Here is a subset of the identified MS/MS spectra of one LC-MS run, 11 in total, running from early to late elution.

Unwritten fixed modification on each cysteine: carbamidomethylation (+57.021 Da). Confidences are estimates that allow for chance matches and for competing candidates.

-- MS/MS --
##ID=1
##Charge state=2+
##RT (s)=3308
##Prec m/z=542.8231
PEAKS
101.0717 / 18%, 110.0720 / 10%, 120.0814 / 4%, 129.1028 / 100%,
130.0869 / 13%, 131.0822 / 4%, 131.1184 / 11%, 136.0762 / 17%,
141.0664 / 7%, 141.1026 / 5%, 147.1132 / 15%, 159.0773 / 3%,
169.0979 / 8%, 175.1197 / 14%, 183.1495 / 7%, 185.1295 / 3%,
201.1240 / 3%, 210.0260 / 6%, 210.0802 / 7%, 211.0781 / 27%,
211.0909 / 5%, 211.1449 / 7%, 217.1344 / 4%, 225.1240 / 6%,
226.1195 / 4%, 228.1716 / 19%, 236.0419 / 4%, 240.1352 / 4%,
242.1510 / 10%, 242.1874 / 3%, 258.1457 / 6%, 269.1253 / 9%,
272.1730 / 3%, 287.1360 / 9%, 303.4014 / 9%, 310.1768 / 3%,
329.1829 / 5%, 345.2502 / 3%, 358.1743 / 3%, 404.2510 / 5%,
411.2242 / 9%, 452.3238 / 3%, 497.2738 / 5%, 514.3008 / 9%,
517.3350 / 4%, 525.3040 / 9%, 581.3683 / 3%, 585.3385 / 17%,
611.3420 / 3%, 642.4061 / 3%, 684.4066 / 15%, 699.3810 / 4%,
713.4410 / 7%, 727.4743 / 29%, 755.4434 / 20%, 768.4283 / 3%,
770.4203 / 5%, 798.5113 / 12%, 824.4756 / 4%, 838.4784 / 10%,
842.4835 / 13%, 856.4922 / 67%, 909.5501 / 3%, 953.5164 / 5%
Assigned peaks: 147.1132 = y1, 404.2510 = y3, 517.3350 = y4, 727.4743 = y6, 798.5113 = y7, 159.0773 = b2, 287.1360 = b3, 358.1743 = b4, 129.1028 = y1-18, 130.0869 = y1-17, 258.1457 = y2-18, 909.5501 = y8-17, 141.0664 = b2-18, 269.1253 = b3-18, 131.0822 = a2, 101.0717 = Imm-Q
Leading candidate: GTQAPLLKEK
Chance of being right: 0.99
Organism: Drosophila melanogaster
Neutral mass: 1083.632 Da
Residues whose order the peaks leave open: G1-T2, P5-L6, K8-E9

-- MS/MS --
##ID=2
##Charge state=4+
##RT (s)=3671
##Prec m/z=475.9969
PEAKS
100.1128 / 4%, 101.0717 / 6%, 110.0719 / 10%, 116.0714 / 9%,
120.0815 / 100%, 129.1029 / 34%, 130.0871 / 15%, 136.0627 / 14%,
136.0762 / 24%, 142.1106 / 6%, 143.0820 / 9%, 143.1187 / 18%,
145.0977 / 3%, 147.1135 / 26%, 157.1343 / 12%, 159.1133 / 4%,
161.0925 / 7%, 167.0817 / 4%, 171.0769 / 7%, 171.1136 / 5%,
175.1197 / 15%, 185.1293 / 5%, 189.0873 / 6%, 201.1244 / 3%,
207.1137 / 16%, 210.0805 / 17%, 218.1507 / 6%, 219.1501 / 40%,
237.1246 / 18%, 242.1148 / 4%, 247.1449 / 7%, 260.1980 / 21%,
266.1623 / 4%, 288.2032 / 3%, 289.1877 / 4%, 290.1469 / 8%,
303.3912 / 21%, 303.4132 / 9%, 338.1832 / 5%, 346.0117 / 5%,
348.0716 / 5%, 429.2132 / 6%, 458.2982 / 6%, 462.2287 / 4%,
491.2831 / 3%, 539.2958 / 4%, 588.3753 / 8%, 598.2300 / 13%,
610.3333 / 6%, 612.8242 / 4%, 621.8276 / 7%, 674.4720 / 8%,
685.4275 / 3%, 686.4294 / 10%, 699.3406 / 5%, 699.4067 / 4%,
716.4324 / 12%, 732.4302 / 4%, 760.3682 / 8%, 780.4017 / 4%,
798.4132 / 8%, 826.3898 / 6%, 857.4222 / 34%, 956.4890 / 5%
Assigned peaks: 147.1135 = y1, 260.1980 = y2, 760.3682 = y6, 857.4222 = y7, 429.2132 = y7^2+, 956.4890 = y8, 247.1449 = b2, 129.1029 = y1-18, 130.0871 = y1-17, 219.1501 = a2, 598.2300 = internal PPCQD, 101.0717 = Imm-Q, 110.0719 = Imm-H, 120.0815 = Imm-F
Leading candidate: FVSTASSHKVPPCQDLK
Chance of being right: 0.90
Organism: Drosophila melanogaster
Neutral mass: 1899.958 Da
Residues whose order the peaks leave open: F1-V2, S3-K9, P12-D15

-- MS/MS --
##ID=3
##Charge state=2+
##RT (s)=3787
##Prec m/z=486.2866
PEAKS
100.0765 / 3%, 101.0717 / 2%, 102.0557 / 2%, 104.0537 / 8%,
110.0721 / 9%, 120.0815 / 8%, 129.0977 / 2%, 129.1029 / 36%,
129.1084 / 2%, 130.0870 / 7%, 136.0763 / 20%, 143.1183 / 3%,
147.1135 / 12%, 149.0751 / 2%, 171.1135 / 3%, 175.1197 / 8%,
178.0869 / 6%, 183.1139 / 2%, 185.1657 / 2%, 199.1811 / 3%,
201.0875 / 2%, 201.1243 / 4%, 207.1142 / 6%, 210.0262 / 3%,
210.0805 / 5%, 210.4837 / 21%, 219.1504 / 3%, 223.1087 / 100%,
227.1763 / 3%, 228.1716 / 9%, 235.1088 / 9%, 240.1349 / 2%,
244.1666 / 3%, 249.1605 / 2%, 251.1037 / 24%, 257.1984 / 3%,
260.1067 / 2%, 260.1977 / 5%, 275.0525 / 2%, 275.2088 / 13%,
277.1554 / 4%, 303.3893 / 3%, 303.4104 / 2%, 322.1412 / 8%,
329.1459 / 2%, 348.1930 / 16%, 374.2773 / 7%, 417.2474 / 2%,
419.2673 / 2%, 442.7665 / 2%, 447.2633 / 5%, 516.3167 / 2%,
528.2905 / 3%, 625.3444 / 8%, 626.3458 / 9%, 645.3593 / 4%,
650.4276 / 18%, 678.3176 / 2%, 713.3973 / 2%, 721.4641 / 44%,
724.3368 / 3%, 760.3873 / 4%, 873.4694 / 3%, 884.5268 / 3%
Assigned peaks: 147.1135 = y1, 275.2088 = y2, 374.2773 = y3, 650.4276 = y5, 721.4641 = y6, 884.5268 = y7, 442.7665 = y7^2+, 251.1037 = b2, 322.1412 = b3, 129.1029 = y1-18, 130.0870 = y1-17, 257.1984 = y2-18, 223.1087 = a2, 207.1142 = internal YA-28, 228.1716 = internal VK, 235.1088 = internal YA, 249.1605 = internal YL-28, 277.1554 = internal YL, 348.1930 = internal AYL, 447.2633 = internal AYLV, 136.0763 = Imm-Y
Leading candidate: SYAYLVKK
Chance of being right: 0.90
Organism: Drosophila melanogaster
Neutral mass: 970.559 Da
Residues whose order the peaks leave open: Y4-L5

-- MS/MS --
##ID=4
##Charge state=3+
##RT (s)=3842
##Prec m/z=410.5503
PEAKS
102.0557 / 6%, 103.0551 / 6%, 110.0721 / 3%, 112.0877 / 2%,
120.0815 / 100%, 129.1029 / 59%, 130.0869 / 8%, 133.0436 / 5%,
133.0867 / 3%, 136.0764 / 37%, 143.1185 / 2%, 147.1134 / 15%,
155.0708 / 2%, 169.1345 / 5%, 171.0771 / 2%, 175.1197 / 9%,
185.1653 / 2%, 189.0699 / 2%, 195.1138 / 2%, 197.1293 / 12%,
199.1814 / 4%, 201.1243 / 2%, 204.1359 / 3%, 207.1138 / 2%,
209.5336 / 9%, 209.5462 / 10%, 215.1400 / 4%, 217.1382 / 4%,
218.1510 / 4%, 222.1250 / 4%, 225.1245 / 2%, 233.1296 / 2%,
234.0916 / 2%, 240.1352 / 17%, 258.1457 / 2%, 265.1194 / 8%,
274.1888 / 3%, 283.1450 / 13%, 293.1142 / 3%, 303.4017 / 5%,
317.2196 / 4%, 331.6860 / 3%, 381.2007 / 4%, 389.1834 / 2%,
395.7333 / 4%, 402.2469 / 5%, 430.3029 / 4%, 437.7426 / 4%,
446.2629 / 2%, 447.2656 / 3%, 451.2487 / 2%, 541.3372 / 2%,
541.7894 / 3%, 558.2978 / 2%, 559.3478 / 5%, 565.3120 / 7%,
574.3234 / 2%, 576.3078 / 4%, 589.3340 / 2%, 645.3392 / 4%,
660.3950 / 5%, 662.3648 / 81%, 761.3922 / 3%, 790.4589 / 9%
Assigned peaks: 175.1197 = y1, 274.1888 = y2, 402.2469 = y3, 565.3120 = y4, 662.3648 = y5, 331.6860 = y5^2+, 790.4589 = y6, 395.7333 = y6^2+, 541.7894 = y8^2+, 645.3392 = y5-17, 451.2487 = y7-18^2+, 283.1450 = a2, 240.1352 = internal EK-18, 258.1457 = internal EK, 265.1194 = internal YE-28, 293.1142 = internal YE, 389.1834 = internal PYQ, 102.0557 = Imm-E, 112.0877 = Imm-R-17, 120.0815 = Imm-F, 136.0764 = Imm-Y
Leading candidate: FYEKPYQVR
Chance of being right: 0.99
Organism: Drosophila melanogaster
Neutral mass: 1228.629 Da
Residues whose order the peaks leave open: Y2-E3

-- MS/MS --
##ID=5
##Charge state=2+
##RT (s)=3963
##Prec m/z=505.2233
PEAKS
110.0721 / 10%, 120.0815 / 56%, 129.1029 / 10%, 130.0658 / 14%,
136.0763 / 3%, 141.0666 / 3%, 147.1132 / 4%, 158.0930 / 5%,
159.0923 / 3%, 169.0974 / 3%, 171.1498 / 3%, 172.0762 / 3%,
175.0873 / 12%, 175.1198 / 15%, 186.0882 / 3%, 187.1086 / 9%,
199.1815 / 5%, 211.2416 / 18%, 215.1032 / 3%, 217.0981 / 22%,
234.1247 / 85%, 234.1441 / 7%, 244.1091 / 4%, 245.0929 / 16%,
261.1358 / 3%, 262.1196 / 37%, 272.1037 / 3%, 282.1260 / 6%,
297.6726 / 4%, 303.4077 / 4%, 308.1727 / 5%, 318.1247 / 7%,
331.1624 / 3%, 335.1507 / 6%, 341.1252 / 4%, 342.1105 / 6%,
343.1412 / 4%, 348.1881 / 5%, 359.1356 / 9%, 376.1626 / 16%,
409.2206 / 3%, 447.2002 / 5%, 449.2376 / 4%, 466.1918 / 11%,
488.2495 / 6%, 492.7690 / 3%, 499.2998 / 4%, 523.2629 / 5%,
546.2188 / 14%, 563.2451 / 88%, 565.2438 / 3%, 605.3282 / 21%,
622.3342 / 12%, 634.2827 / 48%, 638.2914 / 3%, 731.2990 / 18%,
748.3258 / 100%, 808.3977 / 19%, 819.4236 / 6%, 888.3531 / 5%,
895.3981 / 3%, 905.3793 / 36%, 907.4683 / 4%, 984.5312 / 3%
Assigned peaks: 175.1198 = y1, 335.1507 = y2, 466.1918 = y3, 563.2451 = y4, 282.1260 = y4^2+, 634.2827 = y5, 748.3258 = y6, 895.3981 = y7, 262.1196 = b2, 376.1626 = b3, 447.2002 = b4, 158.0930 = y1-17, 318.1247 = y2-17, 546.2188 = y4-17, 731.2990 = y6-17, 244.1091 = b2-18, 245.0929 = b2-17, 359.1356 = b3-17, 234.1247 = a2, 169.0974 = internal AP, 186.0882 = internal NA, 120.0815 = Imm-F
Leading candidate: NFNAPMCR
Chance of being right: 0.99
Neutral mass: 1008.432 Da
Residues whose order the peaks leave open: none

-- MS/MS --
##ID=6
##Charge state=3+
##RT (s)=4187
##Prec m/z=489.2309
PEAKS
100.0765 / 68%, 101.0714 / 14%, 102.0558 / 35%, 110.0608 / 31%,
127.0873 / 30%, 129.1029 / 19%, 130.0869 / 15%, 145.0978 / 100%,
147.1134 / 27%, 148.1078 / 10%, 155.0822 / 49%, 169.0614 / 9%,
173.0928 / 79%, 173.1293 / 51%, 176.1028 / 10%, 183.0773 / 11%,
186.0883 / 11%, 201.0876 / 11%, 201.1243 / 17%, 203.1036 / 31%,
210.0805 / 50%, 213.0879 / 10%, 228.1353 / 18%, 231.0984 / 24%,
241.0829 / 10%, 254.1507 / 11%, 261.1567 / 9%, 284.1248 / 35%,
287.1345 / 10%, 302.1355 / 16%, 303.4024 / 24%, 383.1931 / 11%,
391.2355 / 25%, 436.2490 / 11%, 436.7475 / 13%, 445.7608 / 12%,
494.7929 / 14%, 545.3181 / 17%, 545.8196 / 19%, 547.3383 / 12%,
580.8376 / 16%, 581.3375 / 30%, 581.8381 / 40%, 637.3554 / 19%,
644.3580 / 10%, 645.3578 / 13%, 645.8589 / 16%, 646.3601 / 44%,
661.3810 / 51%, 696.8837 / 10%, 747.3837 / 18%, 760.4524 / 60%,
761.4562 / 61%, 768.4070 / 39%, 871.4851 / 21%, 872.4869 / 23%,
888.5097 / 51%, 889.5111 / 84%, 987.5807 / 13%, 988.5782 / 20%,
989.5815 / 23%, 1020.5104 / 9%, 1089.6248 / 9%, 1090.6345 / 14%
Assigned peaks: 747.3837 = y5, 1020.5104 = y8, 186.0883 = b2, 169.0614 = b2-17, 101.0714 = Imm-Q, 102.0558 = Imm-E
Leading candidate: GQMESSVWEEKR
Chance of being right: 0.90
Organism: Drosophila melanogaster
Neutral mass: 1464.671 Da
Residues whose order the peaks leave open: G1-Q2, M3-E4, S5-V7, W8-R12

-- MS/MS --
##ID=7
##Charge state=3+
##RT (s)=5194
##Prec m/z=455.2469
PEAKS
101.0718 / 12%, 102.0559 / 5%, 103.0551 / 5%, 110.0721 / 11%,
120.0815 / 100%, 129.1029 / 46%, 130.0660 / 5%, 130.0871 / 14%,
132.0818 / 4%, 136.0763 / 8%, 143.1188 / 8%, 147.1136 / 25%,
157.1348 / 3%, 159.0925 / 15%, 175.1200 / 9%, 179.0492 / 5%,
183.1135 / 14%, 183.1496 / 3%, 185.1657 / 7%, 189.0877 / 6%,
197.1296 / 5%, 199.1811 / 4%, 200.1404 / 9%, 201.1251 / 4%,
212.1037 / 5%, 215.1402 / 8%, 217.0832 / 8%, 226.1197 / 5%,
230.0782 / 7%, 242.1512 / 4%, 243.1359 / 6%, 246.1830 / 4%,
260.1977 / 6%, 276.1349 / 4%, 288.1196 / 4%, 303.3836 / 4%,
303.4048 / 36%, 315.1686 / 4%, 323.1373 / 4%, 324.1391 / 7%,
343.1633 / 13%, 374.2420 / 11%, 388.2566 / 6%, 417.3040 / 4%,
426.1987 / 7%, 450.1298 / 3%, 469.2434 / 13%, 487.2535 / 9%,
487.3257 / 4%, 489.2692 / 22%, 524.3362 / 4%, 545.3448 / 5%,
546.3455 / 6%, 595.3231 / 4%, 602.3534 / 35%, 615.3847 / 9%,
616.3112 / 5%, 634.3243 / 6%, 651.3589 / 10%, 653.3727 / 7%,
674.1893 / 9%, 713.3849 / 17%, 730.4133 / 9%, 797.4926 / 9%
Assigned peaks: 147.1136 = y1, 260.1977 = y2, 374.2420 = y3, 489.2692 = y4, 602.3534 = y5, 730.4133 = y6, 200.1404 = b2, 315.1686 = b3, 487.2535 = b5, 634.3243 = b6, 129.1029 = y1-18, 130.0871 = y1-17, 713.3849 = y6-17, 183.1135 = b2-17, 469.2434 = b5-18, 616.3112 = b6-18, 230.0782 = internal DN, 242.1512 = internal QL, 276.1349 = internal FQ, 288.1196 = internal DAT, 343.1633 = internal LDN, 101.0718 = Imm-Q, 120.0815 = Imm-F
Leading candidate: AKDATFQLDNLK
Chance of being right: 0.99
Organism: Drosophila melanogaster
Neutral mass: 1362.719 Da
Residues whose order the peaks leave open: A1-K2, A4-T5

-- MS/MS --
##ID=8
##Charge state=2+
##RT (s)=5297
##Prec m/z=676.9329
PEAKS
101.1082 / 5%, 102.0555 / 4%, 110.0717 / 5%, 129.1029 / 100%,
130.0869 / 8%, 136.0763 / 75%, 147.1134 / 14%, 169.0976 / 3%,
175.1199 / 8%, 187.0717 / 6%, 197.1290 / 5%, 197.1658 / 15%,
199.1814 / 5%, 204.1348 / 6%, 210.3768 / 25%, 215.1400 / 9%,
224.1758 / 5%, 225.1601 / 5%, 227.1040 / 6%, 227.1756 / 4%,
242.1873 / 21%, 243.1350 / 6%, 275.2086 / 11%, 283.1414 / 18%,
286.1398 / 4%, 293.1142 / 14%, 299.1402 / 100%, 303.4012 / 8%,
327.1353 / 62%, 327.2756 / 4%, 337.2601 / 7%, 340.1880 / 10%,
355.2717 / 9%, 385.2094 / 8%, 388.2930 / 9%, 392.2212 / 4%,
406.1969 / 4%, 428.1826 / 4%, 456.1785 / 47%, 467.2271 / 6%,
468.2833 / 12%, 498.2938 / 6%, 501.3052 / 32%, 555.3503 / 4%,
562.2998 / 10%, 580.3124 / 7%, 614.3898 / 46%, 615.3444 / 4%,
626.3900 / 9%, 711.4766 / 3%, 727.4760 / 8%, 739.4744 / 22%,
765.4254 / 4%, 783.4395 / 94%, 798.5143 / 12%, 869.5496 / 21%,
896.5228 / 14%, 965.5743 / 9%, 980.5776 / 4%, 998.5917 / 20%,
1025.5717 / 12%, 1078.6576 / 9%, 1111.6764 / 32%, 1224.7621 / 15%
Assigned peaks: 147.1134 = y1, 275.2086 = y2, 388.2930 = y3, 614.3898 = y5, 727.4760 = y6, 798.5143 = y7, 869.5496 = y8, 998.5917 = y9, 1111.6764 = y10, 1224.7621 = y11, 242.1873 = b2, 355.2717 = b3, 555.3503 = b5, 626.3900 = b6, 739.4744 = b7, 965.5743 = b9, 1078.6576 = b10, 129.1029 = y1-18, 130.0869 = y1-17, 980.5776 = y9-18, 224.1758 = b2-18, 225.1601 = b2-17, 337.2601 = b3-18, 101.1082 = a1, 327.2756 = a3, 711.4766 = a7, 340.1880 = internal IPE, 385.2094 = internal LEAA, 468.2833 = internal PELK, 102.0555 = Imm-E
Leading candidate: KLLEAAIPELKK
Chance of being right: 0.99
Organism: Drosophila melanogaster
Neutral mass: 1351.851 Da
Residues whose order the peaks leave open: P8-E9

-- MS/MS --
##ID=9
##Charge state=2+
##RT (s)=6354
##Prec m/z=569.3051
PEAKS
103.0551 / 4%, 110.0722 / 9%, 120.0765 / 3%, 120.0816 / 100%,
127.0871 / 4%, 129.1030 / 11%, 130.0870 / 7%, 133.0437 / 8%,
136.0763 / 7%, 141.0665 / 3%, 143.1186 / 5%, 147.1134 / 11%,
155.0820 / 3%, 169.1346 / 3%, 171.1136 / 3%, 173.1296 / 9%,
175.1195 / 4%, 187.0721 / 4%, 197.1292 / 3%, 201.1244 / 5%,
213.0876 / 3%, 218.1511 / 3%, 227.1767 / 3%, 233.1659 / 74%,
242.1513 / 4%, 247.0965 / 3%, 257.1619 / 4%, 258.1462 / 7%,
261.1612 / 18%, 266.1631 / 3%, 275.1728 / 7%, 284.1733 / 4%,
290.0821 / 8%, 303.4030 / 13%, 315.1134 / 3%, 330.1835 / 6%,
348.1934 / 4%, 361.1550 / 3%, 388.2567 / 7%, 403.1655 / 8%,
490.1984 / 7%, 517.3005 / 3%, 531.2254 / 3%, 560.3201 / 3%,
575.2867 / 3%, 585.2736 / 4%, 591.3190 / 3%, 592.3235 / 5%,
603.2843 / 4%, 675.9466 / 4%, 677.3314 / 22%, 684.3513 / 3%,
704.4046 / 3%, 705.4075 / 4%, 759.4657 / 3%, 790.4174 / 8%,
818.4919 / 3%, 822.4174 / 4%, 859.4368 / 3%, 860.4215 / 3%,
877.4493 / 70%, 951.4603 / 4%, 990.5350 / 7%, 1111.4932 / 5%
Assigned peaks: 147.1134 = y1, 275.1728 = y2, 388.2567 = y3, 517.3005 = y4, 677.3314 = y5, 790.4174 = y6, 877.4493 = y7, 990.5350 = y8, 261.1612 = b2, 348.1934 = b3, 129.1030 = y1-18, 130.0870 = y1-17, 257.1619 = y2-18, 258.1462 = y2-17, 859.4368 = y7-18, 860.4215 = y7-17, 330.1835 = b3-18, 233.1659 = a2, 173.1296 = internal LS-28, 201.1244 = internal LS, 242.1513 = internal LQ, 290.0821 = internal CE, 361.1550 = internal SLC, 403.1655 = internal LCE, 490.1984 = internal SLCE, 531.2254 = internal CELQ, 120.0816 = Imm-F, 133.0437 = Imm-C(cam)
Leading candidate: FLSLCELQK
Chance of being right: 0.99
Neutral mass: 1136.596 Da
Residues whose order the peaks leave open: none
Probable co-eluting peptide: ETLVGPCEFDYLHK/3 at m/z 569.94, with 284.1733 = y2, 560.3201 = y4, 822.4174 = y6, 951.4603 = y7, 1111.4932 = y8

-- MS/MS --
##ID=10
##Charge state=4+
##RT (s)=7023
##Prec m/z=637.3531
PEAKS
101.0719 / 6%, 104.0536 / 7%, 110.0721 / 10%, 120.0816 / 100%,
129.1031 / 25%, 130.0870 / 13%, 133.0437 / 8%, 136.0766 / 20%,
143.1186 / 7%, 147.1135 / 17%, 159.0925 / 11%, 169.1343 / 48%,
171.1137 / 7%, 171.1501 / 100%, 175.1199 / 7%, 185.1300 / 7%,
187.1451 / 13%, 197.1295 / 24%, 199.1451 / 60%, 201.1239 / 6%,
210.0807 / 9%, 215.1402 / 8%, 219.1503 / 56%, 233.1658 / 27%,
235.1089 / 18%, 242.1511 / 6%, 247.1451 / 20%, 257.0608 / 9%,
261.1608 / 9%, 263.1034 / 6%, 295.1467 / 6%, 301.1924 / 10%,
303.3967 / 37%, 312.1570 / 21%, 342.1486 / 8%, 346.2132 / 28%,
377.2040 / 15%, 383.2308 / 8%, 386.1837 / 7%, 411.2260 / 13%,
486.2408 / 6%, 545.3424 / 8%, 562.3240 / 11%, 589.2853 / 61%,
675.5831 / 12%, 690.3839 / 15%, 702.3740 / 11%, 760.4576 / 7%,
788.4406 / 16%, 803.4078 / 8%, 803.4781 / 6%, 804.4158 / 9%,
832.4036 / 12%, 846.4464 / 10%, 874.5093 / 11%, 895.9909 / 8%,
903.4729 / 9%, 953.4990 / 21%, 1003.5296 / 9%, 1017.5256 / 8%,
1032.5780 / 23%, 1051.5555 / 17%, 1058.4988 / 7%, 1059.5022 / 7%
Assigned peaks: 147.1135 = y1, 562.3240 = y5, 690.3839 = y6, 803.4781 = y7, 874.5093 = y8, 1032.5780 = y10, 846.4464 = y16^2+, 895.9909 = y17^2+, 953.4990 = y18^2+, 1051.5555 = y20^2+, 199.1451 = b2, 346.2132 = b3, 129.1031 = y1-18, 130.0870 = y1-17, 171.1501 = a2, 312.1570 = internal PVD, 411.2260 = internal VPVD, 101.0719 = Imm-Q, 120.0816 = Imm-F
Leading candidate: VVFVPVDVTSEKDVSAALQTAKDK
Chance of being right: 0.99
Organism: Drosophila melanogaster
Neutral mass: 2545.383 Da
Residues whose order the peaks leave open: P5-V6, T9-V14, S15-A16, T20-D23

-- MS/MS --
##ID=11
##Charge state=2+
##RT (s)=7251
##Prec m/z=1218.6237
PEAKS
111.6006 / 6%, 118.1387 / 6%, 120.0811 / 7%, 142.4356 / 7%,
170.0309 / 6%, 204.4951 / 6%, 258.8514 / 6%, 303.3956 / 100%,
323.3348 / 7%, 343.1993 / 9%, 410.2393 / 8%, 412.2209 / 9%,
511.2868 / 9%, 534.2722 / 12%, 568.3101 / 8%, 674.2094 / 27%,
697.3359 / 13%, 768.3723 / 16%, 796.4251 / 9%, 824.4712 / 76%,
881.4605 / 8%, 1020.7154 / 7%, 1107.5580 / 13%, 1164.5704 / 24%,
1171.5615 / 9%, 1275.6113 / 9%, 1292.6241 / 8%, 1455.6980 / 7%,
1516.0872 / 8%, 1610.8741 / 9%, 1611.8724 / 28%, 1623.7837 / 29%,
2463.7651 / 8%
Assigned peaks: 534.2722 = y4, 697.3359 = y5, 768.3723 = y6, 881.4605 = y7, 1107.5580 = y9, 1164.5704 = y10, 1292.6241 = y11, 1455.6980 = y12, 1623.7837 = y14, 343.1993 = b4, 1275.6113 = y11-17, 412.2209 = b5-18, 511.2868 = b6-18, 568.3101 = b7-18, 796.4251 = b9-17
Leading candidate: AGLTSVGLNPAYQGPEIAYCLNK
Chance of being right: 0.90
Organism: Drosophila melanogaster
Neutral mass: 2435.233 Da
Residues whose order the peaks leave open: A1-T4, S5-N9, P10-A11, P15-E16, C20-K23

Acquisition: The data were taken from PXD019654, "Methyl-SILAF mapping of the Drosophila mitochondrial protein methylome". Organism(s): Drosophila melanogaster. The study maps mitochondrial protein methylation in Drosophila larvae using stable isotope labelling of amino acids in flies (methyl-SILAF) on holidic food. These runs appear to test whether folate species contribute methyl groups to proteins: larvae were fed heavy-labelled serine and total lysates were compared with a background run. Peptides were generated by digestion with trypsin. How were the ions fragmented? By HCD.